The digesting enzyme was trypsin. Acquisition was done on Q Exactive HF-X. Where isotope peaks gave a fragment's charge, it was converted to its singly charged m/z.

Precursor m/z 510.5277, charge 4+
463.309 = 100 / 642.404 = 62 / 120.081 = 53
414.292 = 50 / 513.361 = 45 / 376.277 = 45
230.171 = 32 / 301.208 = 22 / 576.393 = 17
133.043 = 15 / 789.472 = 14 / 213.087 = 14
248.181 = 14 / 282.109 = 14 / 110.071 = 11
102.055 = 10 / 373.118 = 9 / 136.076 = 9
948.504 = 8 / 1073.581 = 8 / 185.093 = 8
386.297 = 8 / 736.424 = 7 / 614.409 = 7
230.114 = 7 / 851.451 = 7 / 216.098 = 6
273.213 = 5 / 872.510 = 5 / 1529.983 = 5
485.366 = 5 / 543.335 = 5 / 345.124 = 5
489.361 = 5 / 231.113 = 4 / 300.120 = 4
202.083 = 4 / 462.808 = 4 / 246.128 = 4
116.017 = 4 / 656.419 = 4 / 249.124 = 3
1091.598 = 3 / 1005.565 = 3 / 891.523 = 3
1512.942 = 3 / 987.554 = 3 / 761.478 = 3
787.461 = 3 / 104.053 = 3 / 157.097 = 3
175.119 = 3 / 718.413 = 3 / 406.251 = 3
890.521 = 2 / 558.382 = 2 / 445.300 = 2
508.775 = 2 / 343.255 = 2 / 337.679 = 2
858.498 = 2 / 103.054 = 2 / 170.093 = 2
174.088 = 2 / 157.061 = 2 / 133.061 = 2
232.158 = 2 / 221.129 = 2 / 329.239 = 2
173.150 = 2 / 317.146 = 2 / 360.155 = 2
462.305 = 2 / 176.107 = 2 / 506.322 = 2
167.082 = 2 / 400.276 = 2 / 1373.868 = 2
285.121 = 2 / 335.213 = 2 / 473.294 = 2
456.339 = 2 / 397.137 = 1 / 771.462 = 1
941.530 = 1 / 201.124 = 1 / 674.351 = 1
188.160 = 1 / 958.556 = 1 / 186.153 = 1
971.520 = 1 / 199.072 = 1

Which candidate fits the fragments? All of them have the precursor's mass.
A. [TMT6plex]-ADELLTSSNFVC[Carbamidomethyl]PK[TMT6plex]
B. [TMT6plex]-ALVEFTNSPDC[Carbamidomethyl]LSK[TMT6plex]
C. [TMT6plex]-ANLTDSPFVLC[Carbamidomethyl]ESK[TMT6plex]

B = [TMT6plex]-ALVEFTNSPDC[Carbamidomethyl]LSK[TMT6plex]. b and y ions matched in the spectrum: 3 for A, 14 for B and 4 for C.

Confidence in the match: 99%
Interpreted peaks:
463.309  y2
642.404  b4
120.081  Imm-F
414.292  b2
513.361  b3
376.277  y1
230.171  tag ion
301.208  b1
576.393  y3
133.043  Imm-C(cam)
789.472  b5
213.087  int. PD
282.109  int. SPD-H2O
102.055  Imm-E
373.118  int. PDC[Carbamidomethyl]
948.504  y6
1073.581  b8-H2O
185.093  int. SP
386.297  a2
736.424  y4
614.409  a4
851.451  y5
216.098  int. TN
273.213  a1
872.510  b6-H2O
485.366  a3
231.113  int. FT-H2O
300.120  int. SPD
202.083  int. NS
249.124  int. FT
1091.598  b8
761.478  a5
157.097  int. SP-CO
718.413  y4-H2O
890.521  b6
558.382  y3-H2O
445.300  y2-H2O
174.088  int. NS-CO
232.158  y2 2+
221.129  int. FT-CO
167.082  int. SP-H2O
771.462  b5-H2O
201.124  int. LS